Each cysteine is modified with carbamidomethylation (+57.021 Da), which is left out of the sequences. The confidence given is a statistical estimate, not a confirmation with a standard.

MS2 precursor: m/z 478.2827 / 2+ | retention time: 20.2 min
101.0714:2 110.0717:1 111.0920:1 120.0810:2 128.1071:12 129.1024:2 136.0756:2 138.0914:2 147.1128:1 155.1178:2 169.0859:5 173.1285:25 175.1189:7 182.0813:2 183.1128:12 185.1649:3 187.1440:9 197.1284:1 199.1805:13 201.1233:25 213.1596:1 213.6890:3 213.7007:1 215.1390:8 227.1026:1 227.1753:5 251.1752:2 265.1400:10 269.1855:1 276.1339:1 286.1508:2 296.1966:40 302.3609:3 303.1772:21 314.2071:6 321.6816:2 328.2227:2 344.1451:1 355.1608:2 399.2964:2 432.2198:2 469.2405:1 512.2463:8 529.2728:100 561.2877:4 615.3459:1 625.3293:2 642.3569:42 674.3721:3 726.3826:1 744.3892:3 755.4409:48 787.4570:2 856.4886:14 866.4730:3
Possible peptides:
1. VTILPEQR (confidence 99%)
Chemical formula: C42H74N12O13; Backbone bonds with an ion: 7 of 7; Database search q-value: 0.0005; Protein match: Large ribosomal subunit protein bL27 (rpmA, Q5ZS69); Species: Legionella pneumophila; Peptide ends: one end was not made by the enzyme; Residues the ladder does not order: none
Explained peaks:
imm Q: 101.07
a2: 173.13
y1: 175.12
b2-H2O: 183.11
int TI-CO: 187.14
int TI-H2O: 197.13
int IL-CO: 199.18
b2: 201.12
int TI: 215.14
int PE: 227.10
int IL: 227.18
y4^2: 265.14
y2-NH3: 286.15
b3-H2O: 296.20
y2: 303.18
b3: 314.21
y5^2: 321.68
int TIL: 328.22
int PEQ: 355.16
y3: 432.22
y4-NH3: 512.25
y4: 529.27
y5-NH3: 625.33
y5: 642.36
y6: 755.44
y7: 856.49

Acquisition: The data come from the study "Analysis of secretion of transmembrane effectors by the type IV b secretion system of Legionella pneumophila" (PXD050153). Source organism: Legionella pneumophila. Cleavage enzyme: trypsin. The measurements used Q Exactive as the mass spectrometer and HCD for fragmentation.